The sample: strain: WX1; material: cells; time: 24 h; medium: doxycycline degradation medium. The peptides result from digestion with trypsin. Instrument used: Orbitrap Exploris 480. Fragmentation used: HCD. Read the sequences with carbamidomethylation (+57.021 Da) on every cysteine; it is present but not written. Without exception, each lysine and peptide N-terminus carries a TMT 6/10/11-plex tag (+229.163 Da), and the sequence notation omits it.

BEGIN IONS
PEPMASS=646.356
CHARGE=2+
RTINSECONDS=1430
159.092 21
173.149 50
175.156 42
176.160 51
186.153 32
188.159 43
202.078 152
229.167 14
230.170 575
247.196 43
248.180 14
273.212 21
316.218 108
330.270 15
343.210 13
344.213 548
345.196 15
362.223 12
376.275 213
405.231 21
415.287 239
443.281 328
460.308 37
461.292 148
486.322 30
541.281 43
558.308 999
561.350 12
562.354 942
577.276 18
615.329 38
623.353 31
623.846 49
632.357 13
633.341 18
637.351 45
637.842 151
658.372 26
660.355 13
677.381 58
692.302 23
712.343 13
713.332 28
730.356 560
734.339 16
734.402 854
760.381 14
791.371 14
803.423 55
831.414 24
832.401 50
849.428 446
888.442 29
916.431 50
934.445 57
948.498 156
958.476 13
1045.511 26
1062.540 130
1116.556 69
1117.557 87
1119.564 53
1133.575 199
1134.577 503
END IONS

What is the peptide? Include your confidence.
NVN(deam)GDWK (confidence 99%)

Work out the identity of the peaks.
- 558.308: b_3
- 562.354: y_2
- 734.402: y_4
- 230.170: cleaved tag
- 730.356: b_5
- 344.213: b_1
- 849.428: y_5
- 443.281: b_2
- 415.287: a_2
- 376.275: y_1
- 948.498: y_6
- 637.842: prec-17(2+)
- 316.218: a_1
- 677.381: y_3
- 832.401: y_5-17
- 916.431: b_6
- 637.351: prec-18(2+)
- 541.281: b_3-17
- 615.329: b_4
- 888.442: a_6
- 713.332: b_5-17
- 831.414: y_5-18
- 159.092: imm W
- 712.343: b_5-18
- 660.355: y_3-17

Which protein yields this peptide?
NTF2-like N-terminal transpeptidase (EG352_15705, A0AAD0YXG7, Chryseobacterium indologenes), residues 388 to 394 (not unique: other genes encoding it, 5).

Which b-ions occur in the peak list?
b1, b2, b3, b4, b5 and b6.

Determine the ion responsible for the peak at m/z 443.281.
The signal at m/z 443.281 is annotated b_2: the first 2 residues (NV), charge 1+.

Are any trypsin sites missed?
Zero missed sites.